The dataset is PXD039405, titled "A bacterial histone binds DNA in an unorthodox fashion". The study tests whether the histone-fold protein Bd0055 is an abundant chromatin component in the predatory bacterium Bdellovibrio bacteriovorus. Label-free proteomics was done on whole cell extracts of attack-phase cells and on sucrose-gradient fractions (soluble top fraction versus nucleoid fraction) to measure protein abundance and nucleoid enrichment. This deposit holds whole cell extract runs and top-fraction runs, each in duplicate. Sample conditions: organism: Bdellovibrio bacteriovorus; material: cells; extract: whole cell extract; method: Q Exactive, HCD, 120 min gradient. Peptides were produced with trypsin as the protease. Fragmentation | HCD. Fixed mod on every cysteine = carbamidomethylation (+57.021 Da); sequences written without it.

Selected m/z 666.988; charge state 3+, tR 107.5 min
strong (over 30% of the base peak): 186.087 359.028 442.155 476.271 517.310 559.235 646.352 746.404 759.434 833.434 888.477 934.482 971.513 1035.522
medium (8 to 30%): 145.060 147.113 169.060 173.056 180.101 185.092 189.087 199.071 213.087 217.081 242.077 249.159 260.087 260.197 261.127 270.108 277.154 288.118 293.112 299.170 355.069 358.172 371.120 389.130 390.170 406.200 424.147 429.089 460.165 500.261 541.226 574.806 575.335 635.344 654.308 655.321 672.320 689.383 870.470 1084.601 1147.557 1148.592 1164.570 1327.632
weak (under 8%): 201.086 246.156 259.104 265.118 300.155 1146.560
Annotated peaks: y1+ at 147.113 | y2+ at 260.197 | y4+ at 476.271 | y5+ at 575.335 | y6+ at 689.383 | y7+ at 746.404 | y8+ at 833.434 | y9+ at 934.482 | y10+ at 1035.522 | y11+ at 1164.570 | y12+ at 1327.632 | b2+ at 173.056 | b3+ at 260.087 | b4+ at 389.130 | b5+ at 460.165 | b6+ at 559.235 | b7+ at 672.320 | y11-H2O+ at 1146.560 | y12-H2O++ at 655.321 | b3-H2O+ at 242.077 | b4-H2O+ at 371.120 | b5-H2O+ at 442.155 | b6-H2O+ at 541.226 | b7-H2O+ at 654.308 | a2+ at 145.060 | internal-TS at 189.087 | internal-SE-H2O at 199.071 | internal-EA at 201.086 | internal-SE at 217.081 | internal-LY-CO at 249.159 | internal-SGN at 259.104 | internal-YE-CO at 265.118 | internal-SEA-H2O at 270.108 | internal-LY at 277.154 | internal-SEA at 288.118 | internal-YE at 293.112 | internal-EAV at 300.155 | internal-SGNV at 358.172
Interpretation: DGSEAVLYETTSGNVSEIK
Chance of being right: 99%
Molecular formula: C84H135N21O35; Calculated monoisotopic mass: 1997.9429 Da; Intensity explained: 58%; Cleavages seen: 16 of 18; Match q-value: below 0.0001; Observed mass: 1997.942 Da
Apparently also in the isolation window: GQLM[Oxidation]EIESALAR (2+, m/z 667.34): b2+ at 186.087 | y2+ at 246.156 | b3+ at 299.170 | y5+ at 517.310 | y6+ at 646.352 | y7+ at 759.434 | y8+ at 888.477 | y10+ at 1148.592